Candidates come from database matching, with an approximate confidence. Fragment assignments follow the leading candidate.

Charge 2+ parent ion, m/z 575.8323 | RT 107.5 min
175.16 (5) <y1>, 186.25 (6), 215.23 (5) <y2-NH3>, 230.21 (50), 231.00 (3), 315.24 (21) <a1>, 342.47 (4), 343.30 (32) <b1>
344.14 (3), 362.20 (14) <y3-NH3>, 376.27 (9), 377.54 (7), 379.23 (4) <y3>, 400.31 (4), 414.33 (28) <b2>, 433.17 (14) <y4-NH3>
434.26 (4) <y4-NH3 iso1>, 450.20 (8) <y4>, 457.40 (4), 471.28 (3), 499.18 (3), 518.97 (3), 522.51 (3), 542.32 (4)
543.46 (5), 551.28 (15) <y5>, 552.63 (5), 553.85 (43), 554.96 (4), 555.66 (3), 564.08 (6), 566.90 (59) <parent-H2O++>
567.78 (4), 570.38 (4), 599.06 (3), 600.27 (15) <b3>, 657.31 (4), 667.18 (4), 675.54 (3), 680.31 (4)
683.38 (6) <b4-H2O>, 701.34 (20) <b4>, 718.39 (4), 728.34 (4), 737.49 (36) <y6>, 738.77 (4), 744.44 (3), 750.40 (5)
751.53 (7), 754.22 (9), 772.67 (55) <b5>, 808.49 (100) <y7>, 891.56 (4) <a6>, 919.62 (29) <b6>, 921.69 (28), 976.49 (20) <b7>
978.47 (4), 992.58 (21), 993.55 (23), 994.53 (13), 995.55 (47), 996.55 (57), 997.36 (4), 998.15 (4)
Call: (+229.16)-IAWTAFGR
Estimated confidence: 0.99
Close rivals: n/a
Formula: C52[13C]4H84N13[15N]O12
Error: +0.2 ppm
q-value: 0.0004
Organism: Paratrimastix pyriformis
Order taken from the database: none

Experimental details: Organism: Paratrimastix pyriformis. Sample details: material: cells; tmt channels: differential centrifugation subcellular fractions (LOPIT). Digestion enzyme: trypsin. The peptide ions were fragmented by CID; the mass spectrometer was Orbitrap Fusion. Fragment tolerance: 0.5 m/z.